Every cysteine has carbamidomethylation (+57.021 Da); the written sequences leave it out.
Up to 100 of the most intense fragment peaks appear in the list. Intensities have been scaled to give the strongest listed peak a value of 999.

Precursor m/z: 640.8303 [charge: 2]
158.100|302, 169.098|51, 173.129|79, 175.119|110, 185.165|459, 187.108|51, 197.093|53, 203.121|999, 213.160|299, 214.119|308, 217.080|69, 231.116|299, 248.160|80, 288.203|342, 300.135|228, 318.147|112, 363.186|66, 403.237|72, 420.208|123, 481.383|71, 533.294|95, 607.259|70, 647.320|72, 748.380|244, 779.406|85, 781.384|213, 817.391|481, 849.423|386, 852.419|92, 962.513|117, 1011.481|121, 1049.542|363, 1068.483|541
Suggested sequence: IVSEASSGFDIR
Match confidence: probable
PTMs: none
Chemical formula: C55H89N15O20
Matched intensity: 21%
Cleavages seen: 5 of 11
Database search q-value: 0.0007
Protein: 3-isopropylmalate dehydratase (PA3289, Q9HYV4)
Residues whose order the peaks leave open: I1-V2, S3-E4, S6-D10
Fragment matches:
185.165 a2+
288.203 y2+
213.160 b2+
781.384 y7+
175.119 y1+
852.419 y8+
Further peaks fit a co-eluting peptide: MVSITTNLGDTK, charge 2, m/z 640.33; its peaks: b2+ 231.116, y2+ 248.160, b3+ 318.147, y3+ 363.186, y4+ 420.208, y5+ 533.294, y7+ 748.380, y9+ 962.513, y10+ 1049.542

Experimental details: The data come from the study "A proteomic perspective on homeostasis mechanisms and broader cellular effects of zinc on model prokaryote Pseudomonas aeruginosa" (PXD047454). Species of origin: Pseudomonas aeruginosa PAO1. The sample: material: cells; medium: M9 minimal medium; time: 16 h (mid-log phase). The digesting enzyme was trypsin. Instrument for these spectra: Q Exactive.